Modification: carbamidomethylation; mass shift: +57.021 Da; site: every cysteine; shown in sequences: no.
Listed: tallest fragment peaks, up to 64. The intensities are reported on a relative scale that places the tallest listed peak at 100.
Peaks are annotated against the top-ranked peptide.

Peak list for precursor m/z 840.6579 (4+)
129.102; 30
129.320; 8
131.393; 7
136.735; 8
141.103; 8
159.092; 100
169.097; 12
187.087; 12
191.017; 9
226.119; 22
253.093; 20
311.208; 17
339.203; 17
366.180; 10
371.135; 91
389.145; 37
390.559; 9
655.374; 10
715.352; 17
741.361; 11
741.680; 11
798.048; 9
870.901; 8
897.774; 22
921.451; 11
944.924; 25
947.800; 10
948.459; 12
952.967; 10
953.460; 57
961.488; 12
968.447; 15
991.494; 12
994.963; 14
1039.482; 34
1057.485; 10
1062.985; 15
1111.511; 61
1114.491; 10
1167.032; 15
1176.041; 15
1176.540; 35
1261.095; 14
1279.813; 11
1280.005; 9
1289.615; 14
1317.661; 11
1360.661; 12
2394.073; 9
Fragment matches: {"y7": 968.45, "y8 +A": 1039.48, "y9 +H": 1176.54, "y10 +L": 1289.62, "y11 +A": 1360.66, "y16²⁺": 944.92, "y18²⁺ +HV": 1062.99, "y19²⁺ +P": 1111.51, "y26³⁺": 953.46, "b3 +DSW": 389.15, "b23³⁺": 798.05, "y20-NH3²⁺": 1167.03, "b3-H2O": 371.14, "internal-PA-CO": 141.10, "internal-PA": 169.10, "internal-QP": 226.12, "internal-LQP": 339.20, "immonium W": 159.09}
Best candidate: DSWLPAGLGLQPHVSSCGHALHAACWRNYV (90%)
Mods: only the fixed ones | Matched intensity: 61% | Neutral mass: 3358.602 Da

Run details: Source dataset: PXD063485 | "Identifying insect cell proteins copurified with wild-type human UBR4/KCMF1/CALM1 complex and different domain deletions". Sample species: Trichoplusia ni. Experimental condition: strain: High Five cells; material: purified recombinant human UBR4/KCMF1/CALM1 complex with copurified insect proteins; extract: HisTrap affinity and size-exclusion purification. Digestion was done with Asp-N. Spectra were recorded on Orbitrap Exploris 480 using HCD fragmentation.